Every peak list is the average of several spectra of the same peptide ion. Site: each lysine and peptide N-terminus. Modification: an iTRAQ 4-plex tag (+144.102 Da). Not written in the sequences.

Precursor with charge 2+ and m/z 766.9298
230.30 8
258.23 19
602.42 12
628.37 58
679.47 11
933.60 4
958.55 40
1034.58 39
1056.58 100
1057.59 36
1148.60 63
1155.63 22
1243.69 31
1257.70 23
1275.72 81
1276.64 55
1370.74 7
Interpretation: IQNAGTEVVDAK [0.90]
Formula: C60[13C]6H113N17[15N]2O22 | Calculated mass: 1531.8450 Da | Backbone bonds with an ion: 3 of 11 | Protein's organism: Arabidopsis thaliana | Order not fixed by the main ion series: Q2-G5, T6-V9, D10-K12
Peaks accounted for: b9 (1056.58) | y11 (1275.72) | b5 (628.37) | y11 13C (1276.64) | b9 13C (1057.59) | y11-H2O (1257.70) | b1 (258.23) | a1 (230.30)

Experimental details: Species of origin: Arabidopsis thaliana. Fragmentation technique: CID. Fragment m/z values are accurate only to about 0.5.